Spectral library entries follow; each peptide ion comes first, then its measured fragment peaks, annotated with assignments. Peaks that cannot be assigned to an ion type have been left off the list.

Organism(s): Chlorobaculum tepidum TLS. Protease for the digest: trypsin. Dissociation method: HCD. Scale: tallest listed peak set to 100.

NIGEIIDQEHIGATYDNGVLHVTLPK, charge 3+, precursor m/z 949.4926
183.11 19 int. VT-H2O
187.07 4 int. GE
200.14 100 a2
201.12 4 int. VT
211.11 6 b2-NH3
223.16 4 int. HI-CO
226.15 7 y2-H2O
228.13 39 b2
237.13 5 int. HV
244.17 30 y2
251.15 6 int. HI
267.11 4 int. EH
268.13 5 b3-NH3
285.16 14 b3
300.16 13 int. IGE
357.25 5 y3
397.17 6 b4-NH3
414.20 17 b4
451.27 5 int. LHVT
458.30 8 y4
510.19 5 int. DQEH
557.37 6 y5
694.43 9 y6
807.51 7 y7
918.00 4 y17^2
1037.54 4 y19-H2O^2
1046.54 4 y19^2
1077.64 6 y10
1310.18 9 y24^2
1341.68 6 b25-H2O^2
1584.84 19 y15
1697.93 4 y16
1834.99 4 y17
P(correct): 99%